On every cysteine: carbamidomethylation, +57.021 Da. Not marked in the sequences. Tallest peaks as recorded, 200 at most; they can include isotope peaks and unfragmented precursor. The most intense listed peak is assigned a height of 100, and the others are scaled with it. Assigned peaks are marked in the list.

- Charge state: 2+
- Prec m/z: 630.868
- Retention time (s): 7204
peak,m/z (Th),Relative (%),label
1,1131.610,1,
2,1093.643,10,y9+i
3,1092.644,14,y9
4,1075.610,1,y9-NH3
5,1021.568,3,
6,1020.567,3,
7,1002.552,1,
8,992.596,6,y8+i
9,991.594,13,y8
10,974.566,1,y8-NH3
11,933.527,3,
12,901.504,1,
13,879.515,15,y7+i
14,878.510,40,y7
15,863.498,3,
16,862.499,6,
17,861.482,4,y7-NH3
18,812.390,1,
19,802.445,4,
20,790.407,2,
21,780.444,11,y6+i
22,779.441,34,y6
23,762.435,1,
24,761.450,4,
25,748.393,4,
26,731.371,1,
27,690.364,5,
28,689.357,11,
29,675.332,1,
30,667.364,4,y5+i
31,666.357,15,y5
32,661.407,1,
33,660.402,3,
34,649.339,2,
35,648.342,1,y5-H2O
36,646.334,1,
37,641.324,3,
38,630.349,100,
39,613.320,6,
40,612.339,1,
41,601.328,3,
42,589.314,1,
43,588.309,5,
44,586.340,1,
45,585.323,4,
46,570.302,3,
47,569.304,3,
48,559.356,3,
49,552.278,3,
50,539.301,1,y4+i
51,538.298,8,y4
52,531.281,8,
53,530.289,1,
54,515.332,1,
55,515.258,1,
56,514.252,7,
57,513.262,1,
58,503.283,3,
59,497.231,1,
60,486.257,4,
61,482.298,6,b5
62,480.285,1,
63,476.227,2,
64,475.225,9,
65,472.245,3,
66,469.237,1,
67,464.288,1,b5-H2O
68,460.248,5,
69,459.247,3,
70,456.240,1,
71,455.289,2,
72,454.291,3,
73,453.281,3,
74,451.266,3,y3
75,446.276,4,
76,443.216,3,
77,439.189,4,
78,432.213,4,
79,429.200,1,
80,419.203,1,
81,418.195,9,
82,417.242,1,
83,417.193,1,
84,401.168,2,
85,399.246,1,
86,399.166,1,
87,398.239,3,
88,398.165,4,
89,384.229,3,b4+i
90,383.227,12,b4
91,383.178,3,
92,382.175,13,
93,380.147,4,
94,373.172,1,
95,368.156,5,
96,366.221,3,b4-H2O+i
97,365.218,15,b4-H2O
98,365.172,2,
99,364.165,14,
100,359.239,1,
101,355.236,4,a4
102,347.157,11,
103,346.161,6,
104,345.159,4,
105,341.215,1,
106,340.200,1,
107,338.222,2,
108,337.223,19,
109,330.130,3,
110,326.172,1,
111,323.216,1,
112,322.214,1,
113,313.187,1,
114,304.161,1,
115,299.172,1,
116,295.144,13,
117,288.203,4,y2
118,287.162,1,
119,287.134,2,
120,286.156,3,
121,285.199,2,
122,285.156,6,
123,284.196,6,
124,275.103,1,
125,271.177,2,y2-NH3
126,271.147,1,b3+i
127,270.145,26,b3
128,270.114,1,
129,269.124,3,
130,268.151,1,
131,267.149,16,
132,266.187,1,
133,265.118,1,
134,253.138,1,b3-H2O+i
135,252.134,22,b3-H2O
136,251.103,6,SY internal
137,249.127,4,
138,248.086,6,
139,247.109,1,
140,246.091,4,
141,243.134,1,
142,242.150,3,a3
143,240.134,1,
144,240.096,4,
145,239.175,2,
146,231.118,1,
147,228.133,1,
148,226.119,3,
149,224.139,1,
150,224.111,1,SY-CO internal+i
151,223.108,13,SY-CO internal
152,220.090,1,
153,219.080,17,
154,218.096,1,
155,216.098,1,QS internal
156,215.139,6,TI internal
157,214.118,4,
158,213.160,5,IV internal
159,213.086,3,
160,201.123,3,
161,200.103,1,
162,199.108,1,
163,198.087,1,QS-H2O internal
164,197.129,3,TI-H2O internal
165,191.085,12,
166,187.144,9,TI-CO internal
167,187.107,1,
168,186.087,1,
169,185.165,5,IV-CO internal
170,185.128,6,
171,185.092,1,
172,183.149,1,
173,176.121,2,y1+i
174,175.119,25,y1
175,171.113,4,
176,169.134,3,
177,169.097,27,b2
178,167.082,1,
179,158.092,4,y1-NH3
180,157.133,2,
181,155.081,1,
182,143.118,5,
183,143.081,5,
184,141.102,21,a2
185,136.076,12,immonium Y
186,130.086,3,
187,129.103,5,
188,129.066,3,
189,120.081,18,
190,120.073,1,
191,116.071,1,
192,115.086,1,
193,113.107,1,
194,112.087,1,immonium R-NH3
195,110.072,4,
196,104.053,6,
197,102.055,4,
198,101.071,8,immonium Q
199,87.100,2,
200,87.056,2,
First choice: [Delta:H(2)C(2)]-AATIVIQSYLR (85%)
Mods: an acetaldehyde adduct on the N-terminus
Calculated mass: 1259.7238 Da
Intensity explained: 42%
Backbone bonds with an ion: 9 of 10
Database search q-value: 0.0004
From protein: Unconventional myosin-Va (Myo5a, Q99104)
Species: Mus musculus
Neutral mass: 1259.721 Da

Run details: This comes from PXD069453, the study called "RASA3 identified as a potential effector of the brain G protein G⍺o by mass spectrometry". The sample derives from Mus musculus. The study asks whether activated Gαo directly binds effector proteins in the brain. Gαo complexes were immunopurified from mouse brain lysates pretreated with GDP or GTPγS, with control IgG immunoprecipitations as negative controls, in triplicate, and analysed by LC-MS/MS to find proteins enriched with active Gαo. Sample details: material: whole brain lysate immunoprecipitate; treatment: anti-Gαo IP, GDP; dose: 100 µM nucleotide; extract: gel plug in-gel tryptic digest. The peptides come from proteins digested with trypsin. Spectra were acquired on Q Exactive Plus.